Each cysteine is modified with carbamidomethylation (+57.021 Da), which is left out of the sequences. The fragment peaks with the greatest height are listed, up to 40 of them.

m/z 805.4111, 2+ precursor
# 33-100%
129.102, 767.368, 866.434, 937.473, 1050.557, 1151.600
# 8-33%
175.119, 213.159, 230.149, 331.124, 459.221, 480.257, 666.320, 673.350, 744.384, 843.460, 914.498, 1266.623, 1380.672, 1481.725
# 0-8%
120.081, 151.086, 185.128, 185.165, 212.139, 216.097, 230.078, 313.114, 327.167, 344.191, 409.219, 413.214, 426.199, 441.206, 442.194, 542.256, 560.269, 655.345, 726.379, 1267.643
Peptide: KTNDTLAVTGEAFSR, 99%
PTMs: none | Calculated monoisotopic mass: 1608.8107 Da | Error: -1.9 ppm | Explained intensity: 76% | Bonds covered: 12 of 14 | Protein's organism: Escherichia coli
Peak labels: 120.081 is immonium F, 175.119 is y1+, 185.128 is int. LA, 212.139 is b2-H2O+, 216.097 is int. TN, 230.078 is int. ND, 230.149 is b2+, 313.114 is int. TND-H2O, 327.167 is b3-NH3+, 331.124 is int. TND, 344.191 is b3+, 409.219 is y3+, 441.206 is b4-H2O+, 442.194 is b4-NH3+, 459.221 is b4+, 480.257 is y4+, 542.256 is b5-H2O+, 560.269 is b5+, 655.345 is b6-H2O+, 666.320 is y6+, 673.350 is b6+, 726.379 is b7-H2O+, 744.384 is b7+, 767.368 is y7+, 843.460 is b8+, 866.434 is y8+, 937.473 is y9+, 1050.557 is y10+, 1151.600 is y11+, 1266.623 is y12+, 1380.672 is y13+, 1481.725 is y14+

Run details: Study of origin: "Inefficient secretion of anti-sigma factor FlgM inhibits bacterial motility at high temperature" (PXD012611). Source species: Escherichia coli. Sample conditions: run type: fraction series; material: cells; pool: peptides of all growth temperatures (37°C and 42°C); extract: high pH reversed-phase peptide fraction. The sample was digested using trypsin. What were the spectra measured on? Q Exactive.